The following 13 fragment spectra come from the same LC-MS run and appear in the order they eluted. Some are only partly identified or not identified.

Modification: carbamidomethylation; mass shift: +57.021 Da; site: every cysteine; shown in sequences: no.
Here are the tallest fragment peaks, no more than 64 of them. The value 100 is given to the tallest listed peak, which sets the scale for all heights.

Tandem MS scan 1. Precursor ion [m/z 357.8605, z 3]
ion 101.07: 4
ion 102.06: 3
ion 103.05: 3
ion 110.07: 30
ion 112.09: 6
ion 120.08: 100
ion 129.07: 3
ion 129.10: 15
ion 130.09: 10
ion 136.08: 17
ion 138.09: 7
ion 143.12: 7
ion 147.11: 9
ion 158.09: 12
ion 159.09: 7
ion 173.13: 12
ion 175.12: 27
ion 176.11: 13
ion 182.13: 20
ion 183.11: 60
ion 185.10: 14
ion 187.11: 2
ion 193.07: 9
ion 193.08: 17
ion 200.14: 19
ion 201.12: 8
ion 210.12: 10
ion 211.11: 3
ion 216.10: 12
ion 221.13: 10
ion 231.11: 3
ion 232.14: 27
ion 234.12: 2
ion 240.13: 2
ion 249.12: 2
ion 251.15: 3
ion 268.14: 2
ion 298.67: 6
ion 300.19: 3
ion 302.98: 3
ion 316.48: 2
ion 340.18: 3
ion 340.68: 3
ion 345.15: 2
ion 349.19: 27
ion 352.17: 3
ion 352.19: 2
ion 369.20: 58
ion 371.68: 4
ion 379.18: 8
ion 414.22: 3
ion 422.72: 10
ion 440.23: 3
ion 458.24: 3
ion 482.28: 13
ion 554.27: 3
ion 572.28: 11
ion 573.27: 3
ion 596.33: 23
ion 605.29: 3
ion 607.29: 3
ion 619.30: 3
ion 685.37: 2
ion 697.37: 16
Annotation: a1 = 101.07, immonium H = 110.07, immonium R-17 = 112.09, immonium F = 120.08, y1-17 = 158.09, y1 = 175.12, y3^2+ = 185.10, a2 = 200.14, b2-18 = 210.12, b2-17 = 211.11, internal TN = 216.10, internal FT-28 = 221.13, internal FT-18 = 231.11, y2 = 232.14, internal FT = 249.12, internal IH = 251.15, y5^2+ = 298.67, y6-18^2+ = 340.18, y6-17^2+ = 340.68, y6^2+ = 349.19, y3-17 = 352.17, y3 = 369.20, y7^2+ = 422.72, b8-18^2+ = 440.23, b4-18 = 458.24, y4 = 482.28, b5-18 = 572.28, b5-17 = 573.27, y5 = 596.33, b6-18 = 685.37, y6 = 697.37
Putative IDs:
#1 QVFTNIHGR (near certain)
Cleavages seen: 7 of 8 | Organism: Homo sapiens

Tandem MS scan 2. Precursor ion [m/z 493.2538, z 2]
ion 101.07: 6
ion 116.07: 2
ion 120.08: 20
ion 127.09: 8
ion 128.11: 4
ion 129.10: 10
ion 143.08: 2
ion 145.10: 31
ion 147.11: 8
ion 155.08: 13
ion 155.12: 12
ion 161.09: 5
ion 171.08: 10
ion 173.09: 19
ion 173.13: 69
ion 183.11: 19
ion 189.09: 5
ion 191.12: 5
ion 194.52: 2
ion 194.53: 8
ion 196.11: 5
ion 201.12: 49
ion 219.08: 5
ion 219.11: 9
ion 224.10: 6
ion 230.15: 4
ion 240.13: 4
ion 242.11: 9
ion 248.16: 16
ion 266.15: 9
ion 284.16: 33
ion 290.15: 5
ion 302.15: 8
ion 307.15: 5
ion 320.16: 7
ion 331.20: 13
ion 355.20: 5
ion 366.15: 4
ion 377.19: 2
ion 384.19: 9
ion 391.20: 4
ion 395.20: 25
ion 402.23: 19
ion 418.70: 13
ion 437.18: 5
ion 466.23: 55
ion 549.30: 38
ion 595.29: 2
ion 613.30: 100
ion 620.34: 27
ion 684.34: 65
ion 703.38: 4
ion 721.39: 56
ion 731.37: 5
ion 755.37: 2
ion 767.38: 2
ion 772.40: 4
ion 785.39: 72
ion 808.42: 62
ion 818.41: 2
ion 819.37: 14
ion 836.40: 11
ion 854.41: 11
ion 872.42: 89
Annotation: immonium F = 120.08, y1-18 = 129.10, internal TA-28 = 145.10, y1 = 147.11, internal TA-18 = 155.08, internal ST-28 = 161.09, internal ST-18 = 171.08, internal TA = 173.09, a2 = 173.13, b2-18 = 183.11, internal ST = 189.09, internal AF-28 = 191.12, b2 = 201.12, internal AM(ox) = 219.08, internal AF = 219.11, y2-18 = 230.15, y2 = 248.16, b3-18 = 284.16, internal AFA = 290.15, internal TAF-18 = 302.15, y5^2+ = 307.15, internal TAF = 320.16, y3-64 = 331.20, b4-18 = 355.20, internal FAM(ox) = 366.15, y3-18 = 377.19, y7-18^2+ = 384.19, internal TAFA = 391.20, y3 = 395.20, y4-64 = 402.23, internal AFAM(ox) = 437.18, y4 = 466.23, y5-64 = 549.30, y5-18 = 595.29, y5 = 613.30, y6-64 = 620.34, y6 = 684.34, y7-64 = 721.39, y7-18 = 767.38, y7 = 785.39, y8-64 = 808.42, y8-18 = 854.41, y8 = 872.42
Putative IDs:
#1 ISTAFAM(ox)TK (near certain)
Cleavages seen: 8 of 8 | Organism: Homo sapiens

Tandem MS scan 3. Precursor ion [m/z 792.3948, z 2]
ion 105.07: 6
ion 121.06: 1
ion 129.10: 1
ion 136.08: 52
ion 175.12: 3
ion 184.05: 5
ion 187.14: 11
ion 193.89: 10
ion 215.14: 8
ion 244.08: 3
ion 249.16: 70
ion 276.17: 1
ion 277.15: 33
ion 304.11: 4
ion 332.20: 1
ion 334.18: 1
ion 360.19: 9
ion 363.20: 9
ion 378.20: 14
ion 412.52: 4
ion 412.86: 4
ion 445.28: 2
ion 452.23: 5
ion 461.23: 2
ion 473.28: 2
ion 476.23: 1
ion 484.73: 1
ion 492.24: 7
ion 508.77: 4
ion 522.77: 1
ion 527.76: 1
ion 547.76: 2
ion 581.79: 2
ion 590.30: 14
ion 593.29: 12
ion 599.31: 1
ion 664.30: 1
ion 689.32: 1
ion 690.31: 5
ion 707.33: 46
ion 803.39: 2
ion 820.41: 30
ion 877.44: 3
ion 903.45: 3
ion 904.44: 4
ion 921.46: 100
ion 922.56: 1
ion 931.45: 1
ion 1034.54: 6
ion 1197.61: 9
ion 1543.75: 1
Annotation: immonium Y = 136.08, y1 = 175.12, internal LT-28 = 187.14, internal LT = 215.14, internal YL-28 = 249.16, y2 = 276.17, internal YL = 277.15, internal YLT-18 = 360.19, y3 = 363.20, internal YLT = 378.20, y8-18^2+ = 452.23, y8^2+ = 461.23, y4 = 492.24, y9-18^2+ = 508.77, y10-18^2+ = 590.30, y5 = 593.29, y10^2+ = 599.31, y6-18 = 689.32, y6-17 = 690.31, y6 = 707.33, y7-17 = 803.39, y7 = 820.41, y8-18 = 903.45, y8-17 = 904.44, y8 = 921.46, y9 = 1034.54, y10 = 1197.61
Putative IDs:
#1 EQ(deam)KYLTLNTESTR (very likely)
#2 EQKYLTLNTESTR via the M+1 peak (long shot)
Cleavages seen: 10 of 12 | Organism: Homo sapiens

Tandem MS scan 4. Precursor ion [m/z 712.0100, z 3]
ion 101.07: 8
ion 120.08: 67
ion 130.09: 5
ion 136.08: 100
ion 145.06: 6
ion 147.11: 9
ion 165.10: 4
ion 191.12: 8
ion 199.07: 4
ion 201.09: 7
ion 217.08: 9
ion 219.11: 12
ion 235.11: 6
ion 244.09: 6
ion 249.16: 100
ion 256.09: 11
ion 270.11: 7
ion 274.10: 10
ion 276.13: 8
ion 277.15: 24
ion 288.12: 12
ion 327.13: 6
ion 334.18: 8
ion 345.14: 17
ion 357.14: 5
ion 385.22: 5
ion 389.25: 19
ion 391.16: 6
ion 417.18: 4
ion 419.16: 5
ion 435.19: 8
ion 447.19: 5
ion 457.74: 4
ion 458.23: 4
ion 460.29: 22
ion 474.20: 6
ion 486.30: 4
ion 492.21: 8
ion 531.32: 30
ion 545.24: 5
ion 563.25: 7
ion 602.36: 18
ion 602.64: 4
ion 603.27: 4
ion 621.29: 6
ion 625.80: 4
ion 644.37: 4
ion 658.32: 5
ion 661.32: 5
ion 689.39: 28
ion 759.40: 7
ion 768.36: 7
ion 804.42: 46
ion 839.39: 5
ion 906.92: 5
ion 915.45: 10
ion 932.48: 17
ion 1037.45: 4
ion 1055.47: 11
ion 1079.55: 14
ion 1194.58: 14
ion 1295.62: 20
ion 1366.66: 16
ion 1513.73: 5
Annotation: immonium F = 120.08, immonium Y = 136.08, internal GS = 145.06, internal AF-28 = 191.12, internal SE-18 = 199.07, internal EA = 201.09, internal SE = 217.08, internal AF = 219.11, a2 = 249.16, internal GSE-18 = 256.09, internal SEA-18 = 270.11, internal GSE = 274.10, b2 = 277.15, internal SEA = 288.12, b3 = 334.18, internal GSEA = 345.14, internal SEAF = 435.19, b6-18 = 603.27, b6 = 621.29, b7 = 768.36, b8 = 839.39, b10-18 = 1037.45, b10 = 1055.47
Putative IDs:
#1 LYGSEAFATDFQ(deam)DSAAAKKL (likely)
#2 LYGSEAFATDFQDSAAAKKL via the M+1 peak (long shot)
Organism: Homo sapiens

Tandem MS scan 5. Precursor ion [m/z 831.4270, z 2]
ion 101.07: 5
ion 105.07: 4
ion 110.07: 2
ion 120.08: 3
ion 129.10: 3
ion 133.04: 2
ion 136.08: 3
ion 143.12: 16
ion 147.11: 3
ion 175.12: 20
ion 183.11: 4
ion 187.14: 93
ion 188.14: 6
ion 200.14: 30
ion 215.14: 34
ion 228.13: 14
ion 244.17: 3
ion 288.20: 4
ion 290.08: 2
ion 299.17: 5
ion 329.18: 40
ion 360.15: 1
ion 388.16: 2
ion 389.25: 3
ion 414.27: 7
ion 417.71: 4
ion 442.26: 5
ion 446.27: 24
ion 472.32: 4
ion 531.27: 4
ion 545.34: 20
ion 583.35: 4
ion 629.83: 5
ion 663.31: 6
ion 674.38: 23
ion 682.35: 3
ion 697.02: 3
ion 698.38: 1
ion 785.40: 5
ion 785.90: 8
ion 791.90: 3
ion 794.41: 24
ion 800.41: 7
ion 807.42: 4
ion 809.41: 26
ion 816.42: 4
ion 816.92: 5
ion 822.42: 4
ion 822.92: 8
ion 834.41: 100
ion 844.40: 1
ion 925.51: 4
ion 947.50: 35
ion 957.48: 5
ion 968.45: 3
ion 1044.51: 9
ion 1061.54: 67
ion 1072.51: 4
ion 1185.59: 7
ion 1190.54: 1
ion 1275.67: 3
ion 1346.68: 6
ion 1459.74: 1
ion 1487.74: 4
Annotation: immonium C(cam) = 133.04, y1 = 175.12, internal TL-28 = 187.14, internal LN-28 = 200.14, internal TL = 215.14, internal LN = 228.13, y2 = 288.20, internal CE = 290.08, internal TLN = 329.18, internal NIC = 388.16, y3 = 389.25, y7^2+ = 417.71, internal TLNI = 442.26, y4 = 446.27, y9^2+ = 531.27, y5 = 545.34, y11-17^2+ = 629.83, y6 = 674.38, precursor-18^2+ = 822.42, precursor-17^2+ = 822.92, y7 = 834.41, y8 = 947.50, y9-17 = 1044.51, y9 = 1061.54, y11 = 1275.67, a13 = 1459.74, b13 = 1487.74
Putative IDs:
#1 (ac)-SEKTLNICEVGTIR (near certain)
Cleavages seen: 10 of 13 | Organism: Homo sapiens

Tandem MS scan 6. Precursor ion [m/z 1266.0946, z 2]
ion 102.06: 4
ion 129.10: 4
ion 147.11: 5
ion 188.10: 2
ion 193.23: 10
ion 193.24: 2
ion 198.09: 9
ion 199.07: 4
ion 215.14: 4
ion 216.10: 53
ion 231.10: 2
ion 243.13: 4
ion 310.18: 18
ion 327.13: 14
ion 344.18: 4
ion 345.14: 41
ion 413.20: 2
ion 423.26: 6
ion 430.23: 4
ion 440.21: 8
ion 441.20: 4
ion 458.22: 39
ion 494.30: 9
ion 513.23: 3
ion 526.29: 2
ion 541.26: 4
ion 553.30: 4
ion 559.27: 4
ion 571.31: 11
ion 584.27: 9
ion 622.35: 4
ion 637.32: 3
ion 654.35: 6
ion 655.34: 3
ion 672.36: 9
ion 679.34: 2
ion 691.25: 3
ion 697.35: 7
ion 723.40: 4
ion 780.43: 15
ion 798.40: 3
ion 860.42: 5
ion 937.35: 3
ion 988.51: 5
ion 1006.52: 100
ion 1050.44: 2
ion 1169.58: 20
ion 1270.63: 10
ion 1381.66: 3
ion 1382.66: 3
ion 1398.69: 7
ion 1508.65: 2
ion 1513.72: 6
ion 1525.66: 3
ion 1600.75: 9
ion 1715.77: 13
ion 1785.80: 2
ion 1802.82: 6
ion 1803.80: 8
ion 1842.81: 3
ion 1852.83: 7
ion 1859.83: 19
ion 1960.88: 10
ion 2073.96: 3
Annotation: immonium E = 102.06, y1-18 = 129.10, y1 = 147.11, y2 = 310.18, internal DQT-18 = 327.13, internal DQT = 345.14, y3 = 423.26, y4 = 494.30, internal PEGTQ = 513.23, internal PEGTQA = 584.27, y5 = 622.35, y6 = 723.40, y7 = 780.43, y9-18 = 988.51, y9 = 1006.52, y10 = 1169.58, y11 = 1270.63, y12-17 = 1381.66, y12-17 isotope = 1382.66, y12 = 1398.69, b13-17 = 1508.65, y13 = 1513.72, y14 = 1600.75
Putative IDs:
#1 (carb)-TEILTGSWSDQTYPEGTQAIYK (near certain)
Cleavages seen: 13 of 21 | Organism: Homo sapiens

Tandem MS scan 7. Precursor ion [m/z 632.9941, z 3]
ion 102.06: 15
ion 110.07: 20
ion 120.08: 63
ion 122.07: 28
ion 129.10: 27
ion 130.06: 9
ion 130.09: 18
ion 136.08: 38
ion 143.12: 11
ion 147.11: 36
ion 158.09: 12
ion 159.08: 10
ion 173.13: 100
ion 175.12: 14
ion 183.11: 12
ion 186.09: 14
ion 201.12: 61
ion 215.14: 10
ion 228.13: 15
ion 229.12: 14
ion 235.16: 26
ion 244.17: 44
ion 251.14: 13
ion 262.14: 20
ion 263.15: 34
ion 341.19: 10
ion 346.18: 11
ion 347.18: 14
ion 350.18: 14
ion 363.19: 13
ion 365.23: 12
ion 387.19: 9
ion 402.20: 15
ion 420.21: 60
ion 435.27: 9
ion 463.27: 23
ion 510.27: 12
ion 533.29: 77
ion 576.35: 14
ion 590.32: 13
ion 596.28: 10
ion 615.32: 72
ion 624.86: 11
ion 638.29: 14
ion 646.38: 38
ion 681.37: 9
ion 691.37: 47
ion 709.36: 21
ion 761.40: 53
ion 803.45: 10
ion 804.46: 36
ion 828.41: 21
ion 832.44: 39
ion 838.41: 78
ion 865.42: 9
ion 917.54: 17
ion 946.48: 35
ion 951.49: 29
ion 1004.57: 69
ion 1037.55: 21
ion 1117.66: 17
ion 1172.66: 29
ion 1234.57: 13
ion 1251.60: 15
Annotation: immonium E = 102.06, immonium H = 110.07, y1-18 = 129.10, y1-17 = 130.09, y1 = 147.11, internal NA-28 = 158.09, internal GT = 159.08, a2 = 173.13, b2-18 = 183.11, internal NA = 186.09, b2 = 201.12, internal LN = 228.13, internal DI = 229.12, y2 = 262.14, b7-18^2+ = 346.18, y3 = 363.19, internal LGTD = 387.19, b4 = 402.20, y4 = 420.21, y5 = 533.29, b6 = 596.28, y6 = 646.38, a7 = 681.37, b7 = 709.36, y7 = 761.40, y8 = 832.44, b8 = 838.41, y9 = 946.48, b9 = 951.49, b12-17 = 1234.57, b12 = 1251.60
Putative IDs:
#1 SLNSHGLELNADILGTDK (near certain)
Cleavages seen: 14 of 17 | Organism: Homo sapiens

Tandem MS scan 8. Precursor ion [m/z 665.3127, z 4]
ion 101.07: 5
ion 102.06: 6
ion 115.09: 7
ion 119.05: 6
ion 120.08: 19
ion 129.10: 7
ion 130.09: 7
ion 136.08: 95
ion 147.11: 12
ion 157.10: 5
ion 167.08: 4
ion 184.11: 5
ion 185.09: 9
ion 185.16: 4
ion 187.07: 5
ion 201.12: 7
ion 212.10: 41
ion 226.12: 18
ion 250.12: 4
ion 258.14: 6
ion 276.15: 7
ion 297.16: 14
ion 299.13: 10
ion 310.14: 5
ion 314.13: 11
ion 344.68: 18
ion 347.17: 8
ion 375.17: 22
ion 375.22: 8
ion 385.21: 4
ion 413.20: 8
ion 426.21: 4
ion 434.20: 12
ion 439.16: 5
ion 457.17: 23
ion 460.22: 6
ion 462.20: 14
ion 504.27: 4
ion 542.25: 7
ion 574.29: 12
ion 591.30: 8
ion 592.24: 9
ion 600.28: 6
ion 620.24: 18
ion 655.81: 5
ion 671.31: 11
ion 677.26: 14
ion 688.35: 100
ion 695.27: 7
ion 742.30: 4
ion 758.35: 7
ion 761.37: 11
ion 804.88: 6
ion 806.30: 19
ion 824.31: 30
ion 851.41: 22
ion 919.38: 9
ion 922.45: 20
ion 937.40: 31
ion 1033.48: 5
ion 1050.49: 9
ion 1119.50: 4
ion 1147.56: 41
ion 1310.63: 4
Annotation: immonium Q = 101.07, a1 = 102.06, y1-18 = 129.10, y1-17 = 130.09, immonium Y = 136.08, y1 = 147.11, internal SP-28 = 157.10, internal SP-18 = 167.08, internal PN-28 = 184.11, internal SP = 185.09, internal GE = 187.07, internal LS = 201.12, internal PN = 212.10, internal PQ = 226.12, y2-18 = 258.14, y2 = 276.15, internal PQA = 297.16, internal SPN = 299.13, b3-18 = 310.14, internal PSE = 314.13, y6^2+ = 344.68, internal PNY = 375.17, y3 = 375.22, internal PSEV = 413.20, y7^2+ = 426.21, b4-18 = 457.17, internal YPQA = 460.22, internal SPNY = 462.20, y4 = 504.27, internal PSEVE = 542.25, y10^2+ = 574.29, y5 = 591.30, internal PNYPQ = 600.28, b5-18 = 620.24, y11^2+ = 655.81, internal PNYPQA = 671.31, b6-18 = 677.26, y6 = 688.35, b6 = 695.27, y13^2+ = 761.37, y14^2+ = 804.88, b7-18 = 806.30, b7 = 824.31, y7 = 851.41, b8-18 = 919.38, y8 = 922.45, b8 = 937.40, y9-17 = 1033.48, b9 = 1050.49, b10-18 = 1119.50, y10 = 1147.56, y11 = 1310.63
Putative IDs:
#1 EPTM(ox)YGEILSPNYPQAYPSEVEK (near certain)
Cleavages seen: 15 of 22 | Organism: Homo sapiens

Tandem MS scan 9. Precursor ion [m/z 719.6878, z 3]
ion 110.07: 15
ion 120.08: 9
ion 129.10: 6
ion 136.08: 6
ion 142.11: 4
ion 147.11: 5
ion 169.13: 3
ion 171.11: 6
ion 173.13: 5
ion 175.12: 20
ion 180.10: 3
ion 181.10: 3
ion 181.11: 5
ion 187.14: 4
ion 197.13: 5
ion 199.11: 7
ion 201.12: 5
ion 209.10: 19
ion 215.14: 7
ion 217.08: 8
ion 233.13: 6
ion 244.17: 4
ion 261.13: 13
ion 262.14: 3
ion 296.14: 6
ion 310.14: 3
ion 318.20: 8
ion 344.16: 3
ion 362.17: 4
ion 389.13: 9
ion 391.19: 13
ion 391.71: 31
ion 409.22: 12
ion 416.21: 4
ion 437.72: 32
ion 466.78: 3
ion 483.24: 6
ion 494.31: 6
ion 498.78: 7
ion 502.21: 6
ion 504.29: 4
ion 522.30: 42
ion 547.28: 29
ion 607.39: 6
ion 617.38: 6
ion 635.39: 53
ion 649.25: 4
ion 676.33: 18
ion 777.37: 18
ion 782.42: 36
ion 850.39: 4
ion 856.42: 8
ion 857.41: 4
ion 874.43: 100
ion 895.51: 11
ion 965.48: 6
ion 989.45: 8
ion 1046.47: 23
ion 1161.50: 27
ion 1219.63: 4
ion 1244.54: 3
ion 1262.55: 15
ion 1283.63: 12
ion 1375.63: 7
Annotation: immonium H = 110.07, internal PT-28 = 171.11, internal SI-28 = 173.13, y1 = 175.12, internal PT-18 = 181.10, a2 = 181.11, internal LT-28 = 187.14, internal LT-18 = 197.13, internal PT = 199.11, internal SI = 201.12, b2 = 209.10, internal LT = 215.14, internal TD = 217.08, internal IM(ox)-28 = 233.13, internal IM(ox) = 261.13, b3 = 296.14, b6^2+ = 318.20, internal M(ox)LT-18 = 344.16, internal M(ox)LT = 362.17, internal TDGD = 389.13, y3 = 391.19, b7^2+ = 391.71, b4 = 409.22, y8^2+ = 437.72, a5 = 494.31, b9^2+ = 498.78, b5-18 = 504.29, b5 = 522.30, y5 = 547.28, a6 = 607.39, b6-18 = 617.38, b6 = 635.39, y6 = 676.33, y7 = 777.37, b7 = 782.42, y8-18 = 856.42, y8 = 874.43, b8 = 895.51, y9 = 989.45, y10 = 1046.47, y11 = 1161.50, b12-64 = 1219.63, y12-18 = 1244.54, y12 = 1262.55, b12 = 1283.63, y13 = 1375.63
Putative IDs:
#1 HASILIM(ox)LTDGDPTEGVTDR (near certain)
Cleavages seen: 16 of 19 | Organism: Homo sapiens

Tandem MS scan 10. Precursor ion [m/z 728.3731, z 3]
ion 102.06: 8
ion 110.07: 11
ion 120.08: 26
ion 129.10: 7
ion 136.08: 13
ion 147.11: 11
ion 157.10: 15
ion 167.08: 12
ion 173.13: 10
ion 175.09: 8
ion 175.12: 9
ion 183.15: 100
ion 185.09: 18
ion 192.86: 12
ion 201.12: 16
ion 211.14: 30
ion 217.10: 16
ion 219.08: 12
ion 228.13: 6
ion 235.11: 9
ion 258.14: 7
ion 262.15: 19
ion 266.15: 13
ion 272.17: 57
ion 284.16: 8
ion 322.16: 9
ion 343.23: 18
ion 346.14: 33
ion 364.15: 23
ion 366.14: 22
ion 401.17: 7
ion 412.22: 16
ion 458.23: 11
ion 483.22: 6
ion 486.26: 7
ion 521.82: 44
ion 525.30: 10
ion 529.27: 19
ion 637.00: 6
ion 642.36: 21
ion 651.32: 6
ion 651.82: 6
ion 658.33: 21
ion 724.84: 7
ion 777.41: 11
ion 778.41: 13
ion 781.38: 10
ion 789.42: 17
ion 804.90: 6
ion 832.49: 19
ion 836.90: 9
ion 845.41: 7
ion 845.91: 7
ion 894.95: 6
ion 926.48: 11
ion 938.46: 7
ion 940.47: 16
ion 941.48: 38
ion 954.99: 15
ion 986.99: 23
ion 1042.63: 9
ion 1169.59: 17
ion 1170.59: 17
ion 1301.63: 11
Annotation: immonium E = 102.06, immonium H = 110.07, immonium F = 120.08, y1 = 175.12, a2 = 183.15, b2 = 211.14, internal PSV-18 = 266.15, y2 = 272.17, internal PSV = 284.16, internal PSVQ = 412.22, y4 = 458.23, internal PSVQL = 525.30, y5 = 529.27, y6 = 642.36, y12^2+ = 651.32, y12^2+ isotope = 651.82, y18^3+ = 658.33, y13^2+ = 724.84, y14^2+ = 781.38, y7 = 789.42, y15-17^2+ = 836.90, y15^2+ = 845.41, y15^2+ isotope = 845.91, y16^2+ = 894.95, y8 = 926.48, y17^2+ = 938.46, y18-64^2+ = 954.99, y18^2+ = 986.99, y12 = 1301.63
Putative IDs:
#1 PIPSVQLM(ox)GNGFHFLAGEPR (near certain)
Cleavages seen: 14 of 19 | Organism: Homo sapiens

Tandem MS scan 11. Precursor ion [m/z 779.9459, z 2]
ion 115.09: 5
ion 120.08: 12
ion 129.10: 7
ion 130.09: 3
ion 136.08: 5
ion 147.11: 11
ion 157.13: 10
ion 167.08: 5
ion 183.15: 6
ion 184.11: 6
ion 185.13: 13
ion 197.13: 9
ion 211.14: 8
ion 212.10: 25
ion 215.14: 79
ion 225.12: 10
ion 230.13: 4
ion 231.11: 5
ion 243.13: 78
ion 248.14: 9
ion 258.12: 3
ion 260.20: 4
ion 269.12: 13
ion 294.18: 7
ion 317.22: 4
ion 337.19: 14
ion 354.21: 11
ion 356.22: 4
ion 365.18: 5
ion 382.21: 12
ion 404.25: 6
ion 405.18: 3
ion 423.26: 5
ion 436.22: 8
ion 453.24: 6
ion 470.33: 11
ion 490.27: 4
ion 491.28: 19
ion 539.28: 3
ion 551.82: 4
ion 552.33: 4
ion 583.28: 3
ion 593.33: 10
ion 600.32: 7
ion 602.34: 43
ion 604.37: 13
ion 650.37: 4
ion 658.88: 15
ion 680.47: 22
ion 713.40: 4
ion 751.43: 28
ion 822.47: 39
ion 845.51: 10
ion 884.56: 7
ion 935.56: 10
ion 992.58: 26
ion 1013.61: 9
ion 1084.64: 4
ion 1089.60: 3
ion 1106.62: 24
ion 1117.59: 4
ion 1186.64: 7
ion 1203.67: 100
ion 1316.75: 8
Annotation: immonium F = 120.08, y1-18 = 129.10, y1-17 = 130.09, y1 = 147.11, internal LA-28 = 157.13, internal LP-28 = 183.15, internal PN-28 = 184.11, internal LA = 185.13, internal LP = 211.14, internal PN = 212.10, a2 = 215.14, b2-18 = 225.12, b2 = 243.13, y2 = 260.20, internal PNG = 269.12, y3 = 317.22, b3 = 356.22, internal LPNG = 382.21, y4 = 404.25, internal PNGLA = 453.24, y5 = 491.28, y12-18^2+ = 593.33, internal PNGLAF = 600.32, y12^2+ = 602.34, y6 = 604.37, y13-17^2+ = 650.37, y13^2+ = 658.88, y7 = 751.43, y8 = 822.47, y9 = 935.56, y10 = 992.58, y11-17 = 1089.60, y11 = 1106.62, y12-17 = 1186.64, y12 = 1203.67, y13 = 1316.75
Putative IDs:
#1 EILPNGLAFISSGLK (near certain)
Cleavages seen: 13 of 14 | Organism: Homo sapiens

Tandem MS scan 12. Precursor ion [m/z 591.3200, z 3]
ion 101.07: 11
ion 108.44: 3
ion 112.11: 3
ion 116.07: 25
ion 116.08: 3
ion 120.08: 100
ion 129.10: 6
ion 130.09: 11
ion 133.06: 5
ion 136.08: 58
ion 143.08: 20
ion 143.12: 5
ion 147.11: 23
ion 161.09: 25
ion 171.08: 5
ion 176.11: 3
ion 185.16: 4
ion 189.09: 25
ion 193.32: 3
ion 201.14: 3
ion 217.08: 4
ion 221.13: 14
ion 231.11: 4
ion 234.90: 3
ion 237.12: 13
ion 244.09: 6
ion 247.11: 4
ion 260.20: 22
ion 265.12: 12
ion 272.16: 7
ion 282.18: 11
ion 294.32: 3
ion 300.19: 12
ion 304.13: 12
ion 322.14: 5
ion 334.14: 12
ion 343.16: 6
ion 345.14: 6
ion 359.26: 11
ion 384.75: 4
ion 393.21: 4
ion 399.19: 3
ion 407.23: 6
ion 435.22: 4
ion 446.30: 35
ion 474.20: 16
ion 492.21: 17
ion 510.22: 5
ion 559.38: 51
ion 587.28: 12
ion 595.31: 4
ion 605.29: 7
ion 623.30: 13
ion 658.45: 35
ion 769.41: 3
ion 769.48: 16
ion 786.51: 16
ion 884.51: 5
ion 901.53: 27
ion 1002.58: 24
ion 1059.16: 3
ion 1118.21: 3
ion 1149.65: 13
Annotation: immonium Q = 101.07, immonium F = 120.08, y1-18 = 129.10, y1-17 = 130.09, immonium Y = 136.08, y1 = 147.11, a2 = 161.09, b2-18 = 171.08, b2 = 189.09, internal TD = 217.08, internal TY-28 = 237.12, internal DQ = 244.09, internal TY-18 = 247.11, y2 = 260.20, internal TY = 265.12, internal TGI = 272.16, internal VLS-18 = 282.18, internal VLS = 300.19, internal YTG-18 = 304.13, internal YTG = 322.14, b3-18 = 334.14, internal DQV = 343.16, internal TDQ = 345.14, y3 = 359.26, y7-18^2+ = 384.75, internal YTGI = 435.22, y4 = 446.30, b5-18 = 492.21, b5 = 510.22, y5 = 559.38, a6 = 595.31, b6-18 = 605.29, b6 = 623.30, y6 = 658.45, y7-17 = 769.48, y7 = 786.51, y8-17 = 884.51, y8 = 901.53, y9 = 1002.58, y10 = 1149.65
Putative IDs:
#1 STYTGIFTDQVLSVLK (near certain)
Cleavages seen: 12 of 15 | Organism: Homo sapiens

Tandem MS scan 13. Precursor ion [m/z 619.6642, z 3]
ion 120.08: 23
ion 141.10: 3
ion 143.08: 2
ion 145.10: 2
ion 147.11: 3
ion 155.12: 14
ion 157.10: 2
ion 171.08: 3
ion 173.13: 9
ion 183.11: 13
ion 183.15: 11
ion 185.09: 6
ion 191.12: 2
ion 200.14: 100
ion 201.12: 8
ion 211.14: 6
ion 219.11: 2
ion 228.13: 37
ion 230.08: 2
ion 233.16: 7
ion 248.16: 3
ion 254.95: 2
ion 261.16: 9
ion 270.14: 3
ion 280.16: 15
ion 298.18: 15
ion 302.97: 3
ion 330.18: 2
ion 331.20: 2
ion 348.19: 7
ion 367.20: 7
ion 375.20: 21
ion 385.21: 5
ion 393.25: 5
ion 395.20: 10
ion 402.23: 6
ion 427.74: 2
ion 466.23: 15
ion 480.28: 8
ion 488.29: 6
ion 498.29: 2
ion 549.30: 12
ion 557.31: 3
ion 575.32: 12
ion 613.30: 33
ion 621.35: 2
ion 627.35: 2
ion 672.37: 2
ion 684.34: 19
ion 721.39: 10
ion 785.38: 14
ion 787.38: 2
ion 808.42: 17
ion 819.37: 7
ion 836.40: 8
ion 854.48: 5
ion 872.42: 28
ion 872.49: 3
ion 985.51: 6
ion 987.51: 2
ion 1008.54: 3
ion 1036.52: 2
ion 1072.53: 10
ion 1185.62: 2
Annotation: immonium F = 120.08, y1 = 147.11, internal SP-28 = 157.10, internal LS-28 = 173.13, internal LS-18 = 183.11, internal PL-28 = 183.15, internal SP = 185.09, internal AF-28 = 191.12, a2 = 200.14, internal LS = 201.12, internal PL = 211.14, internal AF = 219.11, b2 = 228.13, internal IF-28 = 233.16, y2 = 248.16, internal IF = 261.16, internal LSP-18 = 280.16, internal LSP = 298.18, internal FLS-18 = 330.18, y3-64 = 331.20, internal FLS = 348.19, b3 = 375.20, internal SPLS = 385.21, y3 = 395.20, y4-64 = 402.23, y4 = 466.23, b4 = 488.29, internal PLSIS = 498.29, y5-64 = 549.30, b5-18 = 557.31, b5 = 575.32, y5 = 613.30, b6 = 672.37, y6 = 684.34, y7-64 = 721.39, y7 = 785.38, y8-64 = 808.42, b8-18 = 854.48, y8 = 872.42, b8 = 872.49, y9 = 985.51, y10-64 = 1008.54, y10 = 1072.53, y11 = 1185.62
Putative IDs:
#1 NIFLSPLSISTAFAM(ox)TK (near certain)
Cleavages seen: 15 of 16 | Organism: Homo sapiens

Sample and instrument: This sample is of Homo sapiens origin. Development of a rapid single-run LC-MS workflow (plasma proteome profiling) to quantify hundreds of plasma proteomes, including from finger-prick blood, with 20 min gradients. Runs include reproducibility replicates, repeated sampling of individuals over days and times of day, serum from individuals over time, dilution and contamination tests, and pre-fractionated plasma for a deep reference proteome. Sample details: extract: depleted plasma, basic reversed-phase peptide fraction; fraction: 8. Fragmentation method: HCD.